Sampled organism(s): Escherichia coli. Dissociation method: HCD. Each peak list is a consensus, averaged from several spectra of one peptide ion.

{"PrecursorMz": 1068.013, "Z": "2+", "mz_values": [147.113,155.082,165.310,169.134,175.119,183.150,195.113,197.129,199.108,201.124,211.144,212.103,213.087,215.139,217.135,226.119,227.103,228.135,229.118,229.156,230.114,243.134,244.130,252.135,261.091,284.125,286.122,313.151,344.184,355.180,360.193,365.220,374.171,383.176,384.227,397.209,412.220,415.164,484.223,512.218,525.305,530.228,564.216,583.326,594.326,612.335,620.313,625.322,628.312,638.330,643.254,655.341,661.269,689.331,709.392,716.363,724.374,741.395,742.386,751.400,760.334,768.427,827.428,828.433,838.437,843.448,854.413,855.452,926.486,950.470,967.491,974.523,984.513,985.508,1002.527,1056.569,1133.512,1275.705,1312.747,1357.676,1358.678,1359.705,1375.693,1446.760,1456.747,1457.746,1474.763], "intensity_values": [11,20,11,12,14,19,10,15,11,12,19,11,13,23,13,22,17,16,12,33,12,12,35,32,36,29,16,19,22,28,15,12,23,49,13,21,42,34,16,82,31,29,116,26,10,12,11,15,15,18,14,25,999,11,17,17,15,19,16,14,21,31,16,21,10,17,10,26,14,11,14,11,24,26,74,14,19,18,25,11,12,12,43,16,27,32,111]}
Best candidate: DKPTNVLSFPFEVPPGMEM
Estimated probability: 90%
Modifications: none; Formula: C97H147N21O29S2; Protein match: Endoribonuclease YbeY (ybeY, P0A898)
Labelled peaks: [(564.216, "y5"), (661.269, "y6"), (760.334, "y7"), (1133.512, "y10"), (244.130, "b2"), (655.341, "b6"), (768.427, "b7"), (855.452, "b8"), (1002.527, "b9"), (1375.693, "b12"), (1474.763, "b13"), (261.091, "y2-H2O"), (643.254, "y6-H2O"), (226.119, "b2-H2O"), (227.103, "b2-NH3"), (751.400, "b7-NH3"), (838.437, "b8-NH3"), (984.513, "b9-H2O"), (985.508, "b9-NH3"), (1357.676, "b12-H2O"), (1456.747, "b13-H2O"), (1457.746, "b13-NH3"), (974.523, "a9"), (1446.760, "a13"), (155.082, "int PG"), (169.134, "int VP-CO"), (195.113, "int PP"), (197.129, "int VP"), (199.108, "int PT"), (201.124, "int LS"), (229.118, "int EV"), (252.135, "int PPG"), (286.122, "int PGM"), (313.151, "int PTN"), (374.171, "int PFE"), (383.176, "int PPGM"), (412.220, "int PTNV"), (415.164, "int PGME"), (512.218, "int PPGME"), (525.305, "int PTNVL"), (612.335, "int PTNVLS"), (1358.678, "b12-H2O isotope")]